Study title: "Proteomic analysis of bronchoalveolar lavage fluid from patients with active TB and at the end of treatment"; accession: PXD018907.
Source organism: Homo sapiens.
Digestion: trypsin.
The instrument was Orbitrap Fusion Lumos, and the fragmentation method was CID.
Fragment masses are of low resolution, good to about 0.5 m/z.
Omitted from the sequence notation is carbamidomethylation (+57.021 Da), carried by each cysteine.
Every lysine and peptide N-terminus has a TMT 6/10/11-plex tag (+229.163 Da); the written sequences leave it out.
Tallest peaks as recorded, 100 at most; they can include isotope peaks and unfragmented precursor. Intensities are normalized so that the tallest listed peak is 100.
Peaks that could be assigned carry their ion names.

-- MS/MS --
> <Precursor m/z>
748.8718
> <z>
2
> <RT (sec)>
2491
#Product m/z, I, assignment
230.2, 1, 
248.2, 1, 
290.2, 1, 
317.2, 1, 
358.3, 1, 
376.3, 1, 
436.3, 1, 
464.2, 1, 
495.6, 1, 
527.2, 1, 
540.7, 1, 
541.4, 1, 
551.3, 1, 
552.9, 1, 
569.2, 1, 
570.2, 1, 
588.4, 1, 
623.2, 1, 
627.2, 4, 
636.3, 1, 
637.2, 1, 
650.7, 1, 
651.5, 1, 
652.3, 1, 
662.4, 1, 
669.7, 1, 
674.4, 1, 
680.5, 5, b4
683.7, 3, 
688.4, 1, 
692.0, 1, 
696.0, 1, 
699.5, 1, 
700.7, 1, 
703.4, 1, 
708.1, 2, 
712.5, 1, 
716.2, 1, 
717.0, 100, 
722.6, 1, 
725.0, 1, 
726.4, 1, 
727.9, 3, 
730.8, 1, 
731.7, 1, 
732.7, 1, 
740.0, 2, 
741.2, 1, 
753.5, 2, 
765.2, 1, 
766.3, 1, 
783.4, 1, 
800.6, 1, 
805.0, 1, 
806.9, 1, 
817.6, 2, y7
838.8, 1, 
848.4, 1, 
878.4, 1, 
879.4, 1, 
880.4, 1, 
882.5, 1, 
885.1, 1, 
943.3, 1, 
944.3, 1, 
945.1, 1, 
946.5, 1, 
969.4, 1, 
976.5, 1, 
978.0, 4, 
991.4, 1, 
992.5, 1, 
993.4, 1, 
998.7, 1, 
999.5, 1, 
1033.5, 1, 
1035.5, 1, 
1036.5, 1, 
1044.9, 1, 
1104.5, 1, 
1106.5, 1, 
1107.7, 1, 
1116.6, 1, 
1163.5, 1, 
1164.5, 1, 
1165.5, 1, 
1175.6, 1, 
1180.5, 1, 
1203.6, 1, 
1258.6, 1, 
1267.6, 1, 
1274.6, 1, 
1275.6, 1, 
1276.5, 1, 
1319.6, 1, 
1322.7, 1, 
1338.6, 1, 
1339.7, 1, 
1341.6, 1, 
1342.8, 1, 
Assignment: SFSEPAQQAM[Oxidation]R, probability 55%
Neutral mass: 1495.729 Da